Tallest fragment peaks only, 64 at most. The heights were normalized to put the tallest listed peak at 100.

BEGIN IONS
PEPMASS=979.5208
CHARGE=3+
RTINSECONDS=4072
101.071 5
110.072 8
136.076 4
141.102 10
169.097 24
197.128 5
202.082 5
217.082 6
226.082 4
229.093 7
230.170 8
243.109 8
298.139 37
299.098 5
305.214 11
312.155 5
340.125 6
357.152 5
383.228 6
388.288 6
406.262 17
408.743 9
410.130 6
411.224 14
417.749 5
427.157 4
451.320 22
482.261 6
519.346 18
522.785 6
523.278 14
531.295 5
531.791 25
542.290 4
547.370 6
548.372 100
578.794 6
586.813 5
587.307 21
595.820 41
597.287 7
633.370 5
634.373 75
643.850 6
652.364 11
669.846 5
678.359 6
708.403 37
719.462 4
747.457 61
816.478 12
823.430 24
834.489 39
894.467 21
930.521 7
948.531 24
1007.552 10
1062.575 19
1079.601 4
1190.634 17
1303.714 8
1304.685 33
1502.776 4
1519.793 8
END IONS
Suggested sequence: (tmtpro)-TLDLSNNQLSEIPAELADC(cam)PK(tmtpro)
Probability correct: 0.99
Matched intensity: 74%; Bond coverage: 17 of 20; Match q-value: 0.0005; Protein: Leucine-rich repeat-containing protein 47 (LRRC47, Q8N1G4); Order not shown by the fragments: S10-E11, P13-E15
What each peak is:
- y2, 548.372
- b3, 634.373
- b4, 747.457
- b5, 834.489
- PAE internal, 298.139
- y3, 708.403
- y9, 1304.685
- PA internal, 169.097
- y4, 823.430
- b6, 948.531
- y1, 451.320
- y5, 894.467
- b7, 1062.575
- b2, 519.346
- b1, 406.262
- b8, 1190.634
- EIPA internal, 411.224
- b5-H2O, 816.478
- cleaved tag, 305.214
- PA-CO internal, 141.102
- y6, 1007.552
- NQ internal, 243.109
- b9, 1303.714
- b11, 1519.793
- b6-H2O, 930.521
- PAELAD internal, 597.287
- NN internal, 229.093
- SE internal, 217.082
- PAELA internal, 482.261
- imm Q, 101.071
- SN internal, 202.082
- NNQ internal, 357.152
- b11-NH3, 1502.776
- a4, 719.462

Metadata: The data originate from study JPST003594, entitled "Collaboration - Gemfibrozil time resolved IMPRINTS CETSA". Sample species: Homo sapiens. Recorded for this sample: strain: PC3; fraction: 8. Proteins were subjected to digestion with trypsin. These are HCD spectra acquired on Q Exactive.